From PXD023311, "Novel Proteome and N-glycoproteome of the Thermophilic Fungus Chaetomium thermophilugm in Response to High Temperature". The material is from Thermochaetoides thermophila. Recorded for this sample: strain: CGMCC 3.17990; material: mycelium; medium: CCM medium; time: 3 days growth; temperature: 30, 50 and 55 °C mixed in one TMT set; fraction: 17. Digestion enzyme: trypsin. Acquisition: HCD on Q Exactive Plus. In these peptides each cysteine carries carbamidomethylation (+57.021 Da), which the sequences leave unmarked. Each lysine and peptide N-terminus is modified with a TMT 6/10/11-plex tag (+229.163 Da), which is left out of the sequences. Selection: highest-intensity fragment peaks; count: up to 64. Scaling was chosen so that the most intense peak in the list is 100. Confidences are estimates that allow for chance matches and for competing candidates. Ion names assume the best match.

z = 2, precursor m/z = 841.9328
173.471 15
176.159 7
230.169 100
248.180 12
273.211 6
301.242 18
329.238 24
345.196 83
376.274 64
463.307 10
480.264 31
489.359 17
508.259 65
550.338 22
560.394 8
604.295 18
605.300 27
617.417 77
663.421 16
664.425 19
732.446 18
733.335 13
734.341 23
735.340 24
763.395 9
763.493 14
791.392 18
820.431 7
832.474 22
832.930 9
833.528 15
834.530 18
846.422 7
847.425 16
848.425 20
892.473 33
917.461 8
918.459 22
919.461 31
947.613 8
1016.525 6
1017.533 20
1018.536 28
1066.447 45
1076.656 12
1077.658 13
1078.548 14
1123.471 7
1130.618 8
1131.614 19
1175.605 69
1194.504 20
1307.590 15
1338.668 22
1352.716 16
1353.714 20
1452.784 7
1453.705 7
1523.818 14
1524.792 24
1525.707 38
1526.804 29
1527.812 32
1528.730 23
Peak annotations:
- y1 +K, 376.274
- y2 +I, 489.359
- y3 +A, 560.394
- y4 +G, 617.417
- y5 +D, 732.446
- y6 +C, 892.473
- y7 +W, 1078.548
- y8 +P, 1175.605
- y9 +Y, 1338.668
- b1 +D, 345.196
- b2 +Y, 508.259
- b4 +PW, 791.392
- b6 +CD, 1066.447
- b7 +G, 1123.471
- b8 +A, 1194.504
- b9 +I, 1307.590
- a2, 480.264
- a4, 763.395
- precursor-H2O²⁺, 832.930
- tag ion, 230.169
Possible identities:
#1 DYPWCDGAIK 0.99
Elemental formula: C71[13C]8H117N15[15N]2O21S; Monoisotopic mass: 1681.8540 Da; Precursor mass error: -1.7 ppm; Backbone bonds with an ion: 9 of 9; Protein: Acetyltransferase-like protein (CTHT_0049340, G0SB91); Protein's organism: Chaetomium thermophilum